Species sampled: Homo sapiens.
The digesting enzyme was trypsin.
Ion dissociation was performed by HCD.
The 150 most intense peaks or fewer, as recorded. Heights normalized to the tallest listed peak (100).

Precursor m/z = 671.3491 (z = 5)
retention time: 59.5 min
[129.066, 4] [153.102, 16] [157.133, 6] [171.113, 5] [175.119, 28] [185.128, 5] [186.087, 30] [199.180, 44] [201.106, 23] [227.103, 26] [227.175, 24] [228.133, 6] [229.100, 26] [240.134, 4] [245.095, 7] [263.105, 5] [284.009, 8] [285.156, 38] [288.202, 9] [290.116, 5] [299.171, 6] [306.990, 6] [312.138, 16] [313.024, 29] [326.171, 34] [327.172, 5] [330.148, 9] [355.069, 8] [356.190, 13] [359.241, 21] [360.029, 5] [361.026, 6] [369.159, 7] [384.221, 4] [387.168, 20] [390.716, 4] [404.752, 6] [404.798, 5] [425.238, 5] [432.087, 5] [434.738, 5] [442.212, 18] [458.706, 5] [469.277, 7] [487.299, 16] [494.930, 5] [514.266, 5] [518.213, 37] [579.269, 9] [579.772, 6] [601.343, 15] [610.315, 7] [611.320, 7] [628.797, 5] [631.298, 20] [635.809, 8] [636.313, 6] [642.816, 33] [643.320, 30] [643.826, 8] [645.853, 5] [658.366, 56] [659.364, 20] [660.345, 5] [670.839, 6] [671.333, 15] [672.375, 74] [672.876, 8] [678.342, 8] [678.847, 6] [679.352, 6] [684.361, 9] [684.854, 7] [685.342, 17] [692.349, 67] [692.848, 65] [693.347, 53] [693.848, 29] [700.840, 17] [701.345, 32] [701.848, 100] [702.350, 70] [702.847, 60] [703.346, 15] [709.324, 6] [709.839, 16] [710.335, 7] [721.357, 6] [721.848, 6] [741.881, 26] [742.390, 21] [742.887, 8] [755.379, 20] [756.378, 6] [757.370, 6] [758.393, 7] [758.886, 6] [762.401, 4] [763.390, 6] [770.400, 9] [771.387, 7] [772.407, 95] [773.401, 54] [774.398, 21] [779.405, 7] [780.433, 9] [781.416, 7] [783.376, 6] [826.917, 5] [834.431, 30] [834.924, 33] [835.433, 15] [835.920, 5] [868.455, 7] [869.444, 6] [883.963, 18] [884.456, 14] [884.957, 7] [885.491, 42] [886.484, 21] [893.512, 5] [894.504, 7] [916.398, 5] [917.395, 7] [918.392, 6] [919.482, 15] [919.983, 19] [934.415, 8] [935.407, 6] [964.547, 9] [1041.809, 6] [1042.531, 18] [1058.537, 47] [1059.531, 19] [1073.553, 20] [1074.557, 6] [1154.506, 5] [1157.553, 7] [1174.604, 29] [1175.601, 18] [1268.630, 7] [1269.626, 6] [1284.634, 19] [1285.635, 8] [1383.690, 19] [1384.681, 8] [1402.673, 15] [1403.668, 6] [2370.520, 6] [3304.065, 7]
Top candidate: LLEYM[+15.9949]AHIAPEVVGQVAIPMTGMINGNQAIR
How sure: confident
Calculated monoisotopic mass: 3351.7142 Da
Matched intensity: 65%
Backbone bonds with an ion: 20 of 30
Protein: Bcl-2-like protein 15 (BCL2L15, Q5TBC7)
Position in protein: 119-149
Species: Homo sapiens
Residues whose order the peaks leave open: E3-A9, P10-E11, P19-M20, G22-M23
Fragment assignments:
  157.133 internal-IA-28
  171.113 internal-VA
  175.119 y1
  185.128 internal-IA
  186.087 internal-GQ
  199.180 a2
  201.106 internal-PM-28
  227.103 internal-PE
  227.175 b2
  228.133 internal-QV
  229.100 internal-PM
  285.156 internal-VGQ
  288.202 y2
  290.116 internal-MTG
  299.171 internal-QVA
  312.138 internal-PMT-18
  326.171 internal-PEV
  327.172 internal-PEV 13C
  330.148 internal-PMT
  356.190 internal-GQVA
  359.241 y3
  387.168 internal-PMTG
  425.238 internal-PEVV
  434.738 y8-17^2
  487.299 y4
  518.213 internal-PMTGM
  601.343 y5
  631.298 internal-PMTGMI
  642.816 b11^2
  643.320 b11^2 13C
  643.826 b11^2 13C2
  658.366 y6
  659.364 y6 13C
  692.349 b12^2
  692.848 b12^2 13C
  693.347 b12^2 13C2
  693.848 b12^2 13C3
  701.848 y13^2
  702.350 y13^2 13C
  702.847 y13^2 13C2
  703.346 y13^2 13C3
  741.881 b13^2
  742.390 b13^2 13C
  742.887 b13^2 13C2
  755.379 y7-17
  756.378 y7-17 13C
  758.393 y14^2
  770.400 b14^2
  772.407 y7
  834.431 b15^2
  868.455 y8-17
  883.963 b16^2
  885.491 y8
  919.482 b17^2
  919.983 b17^2 13C
  1058.537 b9
  1059.531 b9 13C
  1073.553 y10
  1074.557 y10 13C
  1174.604 y11
  1175.601 y11 13C
  1284.634 b11
  1285.635 b11 13C
  1383.690 b12